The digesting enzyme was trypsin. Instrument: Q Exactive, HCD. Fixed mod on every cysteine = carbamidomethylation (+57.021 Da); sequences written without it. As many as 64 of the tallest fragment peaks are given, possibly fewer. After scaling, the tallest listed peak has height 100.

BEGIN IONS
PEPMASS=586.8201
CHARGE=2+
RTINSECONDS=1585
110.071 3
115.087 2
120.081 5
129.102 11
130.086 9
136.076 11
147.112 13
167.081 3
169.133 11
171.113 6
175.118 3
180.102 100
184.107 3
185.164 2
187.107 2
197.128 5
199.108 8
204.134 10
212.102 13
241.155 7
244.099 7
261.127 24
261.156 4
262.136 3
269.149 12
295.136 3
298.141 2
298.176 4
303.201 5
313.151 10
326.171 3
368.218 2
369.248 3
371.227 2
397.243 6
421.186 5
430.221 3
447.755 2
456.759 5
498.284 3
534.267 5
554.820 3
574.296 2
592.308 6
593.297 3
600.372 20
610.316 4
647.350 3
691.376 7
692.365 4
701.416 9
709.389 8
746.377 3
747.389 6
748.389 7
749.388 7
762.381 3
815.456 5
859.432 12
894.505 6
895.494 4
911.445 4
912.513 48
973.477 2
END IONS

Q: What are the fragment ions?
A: 147.112 = y1 +K | 204.134 = y2 +G | 303.201 = y3 +V | 600.372 = y6 +PSL | 701.416 = y7 +T | 815.456 = y8 +N | 912.513 = y9 +P | 456.759 = y9^2 | 261.127 = b2 +IM(+15.99) | 129.102 = y1-H2O | 130.086 = y1-NH3 | 187.107 = y2-NH3 | 894.505 = y9-H2O | 895.494 = y9-NH3 | 447.755 = y9-H2O^2 | 197.128 = b2-CH4SO | 554.820 = precursor-CH4SO^2 | 298.176 = int(PSL) | 313.151 = int(PNT) | 397.243 = int(PSLV) | 610.316 = int(PNTPSL)

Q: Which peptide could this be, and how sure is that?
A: IM(+15.99)PNTPSLVGK (99%)

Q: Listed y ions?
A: y1, y2, y3, y6, y7, y8 and y9.

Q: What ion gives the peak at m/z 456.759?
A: Peak m/z 456.759 -> y9^2: the last 9 residues (PNTPSLVGK), charge 2+.

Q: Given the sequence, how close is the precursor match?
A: The m/z calculates to 586.8208, so the error is -1.2 ppm.